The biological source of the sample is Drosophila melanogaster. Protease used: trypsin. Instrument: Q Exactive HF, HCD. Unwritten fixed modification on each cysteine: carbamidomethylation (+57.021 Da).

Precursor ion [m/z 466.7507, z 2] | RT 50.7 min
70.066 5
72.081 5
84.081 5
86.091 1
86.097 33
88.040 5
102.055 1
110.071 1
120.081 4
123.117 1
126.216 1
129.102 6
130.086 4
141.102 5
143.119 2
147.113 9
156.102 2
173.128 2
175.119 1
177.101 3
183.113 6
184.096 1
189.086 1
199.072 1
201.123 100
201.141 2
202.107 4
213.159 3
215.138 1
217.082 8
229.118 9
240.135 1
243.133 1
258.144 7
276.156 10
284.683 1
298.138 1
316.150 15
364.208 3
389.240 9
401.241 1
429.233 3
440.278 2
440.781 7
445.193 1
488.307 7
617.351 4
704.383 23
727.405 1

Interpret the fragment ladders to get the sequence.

The precursor at m/z 466.7507 with charge 2+ has a neutral mass of 931.487 Da.

y ions read from the C-terminal end; the starting point is water plus a proton (19.018):
y1 147.113: +128.095 = K
y2 276.156: +129.043 = E
y3 389.240: +113.084 = L/I
y4 488.307: +99.067 = V
y5 617.351: +129.044 = E
y6 704.383: +87.032 = S
Subtracting the last y ion from MH+: 228.11 = a gap that could be D + L/I, or E + V, or M + P

Take a proton (1.007) as the start and read the b series from the N-terminus:
b2 229.118: +228.111 = a gap that could be D + L/I, or E + V, or M + P
b3 316.150: +87.032 = S
b4 445.193: +129.043 = E

That gives <228.111>SEVLEK; these steps do not settle the rest. Mass does not tell L from I, so L stands for either.

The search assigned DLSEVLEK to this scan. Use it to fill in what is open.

The gap of 228.111 is DL, calculated 228.111.
Peptide mass: 931.486 Da (calculated).

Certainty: 99%
Peaks accounted for: 72.081: imm. V; 84.081: imm. K-NH3; 86.097: imm. L/I; 88.040: a1; 102.055: imm. E; 129.102: y1-H2O; 130.086: y1-NH3; 147.113: y1; 189.086: int. SE-CO; 199.072: int. SE-H2O; 201.123: a2; 213.159: int. VL; 215.138: int. LE-CO; 217.082: int. SE; 229.118: b2; 243.133: int. LE; 258.144: y2-H2O; 276.156: y2; 298.138: b3-H2O; 316.150: b3; 389.240: y3; 429.233: int. LSEV; 445.193: b4; 488.307: y4; 617.351: y5; 704.383: y6